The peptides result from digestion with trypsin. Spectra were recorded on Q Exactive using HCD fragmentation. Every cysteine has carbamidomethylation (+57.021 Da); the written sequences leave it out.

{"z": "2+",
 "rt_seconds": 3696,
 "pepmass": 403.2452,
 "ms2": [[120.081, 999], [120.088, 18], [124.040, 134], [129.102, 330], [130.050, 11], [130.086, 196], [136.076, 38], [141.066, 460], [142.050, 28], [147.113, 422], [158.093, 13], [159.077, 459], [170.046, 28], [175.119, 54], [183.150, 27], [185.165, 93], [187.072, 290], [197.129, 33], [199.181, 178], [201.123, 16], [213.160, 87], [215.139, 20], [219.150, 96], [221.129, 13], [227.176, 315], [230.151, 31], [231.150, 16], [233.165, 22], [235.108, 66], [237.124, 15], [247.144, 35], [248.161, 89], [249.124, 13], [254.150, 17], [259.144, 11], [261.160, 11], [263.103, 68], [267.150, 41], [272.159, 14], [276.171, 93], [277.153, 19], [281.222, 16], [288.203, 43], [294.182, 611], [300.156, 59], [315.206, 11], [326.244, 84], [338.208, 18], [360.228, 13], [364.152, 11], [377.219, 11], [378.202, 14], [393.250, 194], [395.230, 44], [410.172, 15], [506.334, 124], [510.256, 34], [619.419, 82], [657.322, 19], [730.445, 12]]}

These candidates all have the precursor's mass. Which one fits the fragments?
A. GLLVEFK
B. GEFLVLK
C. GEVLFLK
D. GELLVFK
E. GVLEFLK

GELLVFK, option D.

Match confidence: 99%
Peak annotations:
* 120.081 = immonium F
* 129.102 = y1-H2O
* 130.086 = y1-NH3
* 147.113 = y1
* 159.077 = a2
* 185.165 = internal-LV-CO
* 187.072 = b2
* 199.181 = internal-LL-CO
* 213.160 = internal-LV
* 219.150 = internal-VF-CO
* 227.176 = internal-LL
* 247.144 = internal-VF
* 272.159 = a3
* 276.171 = y2-H2O
* 277.153 = y2-NH3
* 294.182 = y2
* 300.156 = b3
* 326.244 = internal-LLV
* 360.228 = internal-LVF
* 393.250 = y3
* 395.230 = b4-H2O
* 506.334 = y4
* 619.419 = y5
* 730.445 = y6-H2O